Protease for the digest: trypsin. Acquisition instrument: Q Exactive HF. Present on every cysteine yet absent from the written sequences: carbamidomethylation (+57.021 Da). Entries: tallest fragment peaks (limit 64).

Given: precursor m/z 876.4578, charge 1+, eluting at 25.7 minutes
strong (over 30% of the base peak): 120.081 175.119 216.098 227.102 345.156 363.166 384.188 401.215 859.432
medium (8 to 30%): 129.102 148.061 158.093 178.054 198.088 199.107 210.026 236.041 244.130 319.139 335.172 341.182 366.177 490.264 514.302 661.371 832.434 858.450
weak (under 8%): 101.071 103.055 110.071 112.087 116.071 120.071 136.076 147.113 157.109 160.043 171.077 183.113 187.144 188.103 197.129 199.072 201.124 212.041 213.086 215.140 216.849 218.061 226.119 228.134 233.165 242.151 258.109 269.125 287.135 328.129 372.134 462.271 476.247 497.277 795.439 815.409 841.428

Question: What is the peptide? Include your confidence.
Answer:
1. NTFIPER: very strong, 98%

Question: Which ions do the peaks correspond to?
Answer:
112.087 immonium R-NH3
120.081 immonium F
157.109 y1-H2O
175.119 y1
188.103 a2
199.107 internal PE-CO
216.098 b2
227.102 internal PE
335.172 a3
363.166 b3
401.215 y3
476.247 b4
497.277 y4-NH3
514.302 y4
661.371 y5
858.450 parent-H2O
859.432 parent-NH3

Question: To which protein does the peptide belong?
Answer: Receptor-type tyrosine-protein phosphatase C (Ptprc, P06800), residues 332 to 338; the same sequence is also encoded elsewhere (other genes: 1).

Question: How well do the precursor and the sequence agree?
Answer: Against the calculated m/z of 876.4574, the error is +0.5 ppm.

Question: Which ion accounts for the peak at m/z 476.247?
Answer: That's b4 at m/z 476.247, in other words the first 4 residues (NTFI), charge 1+.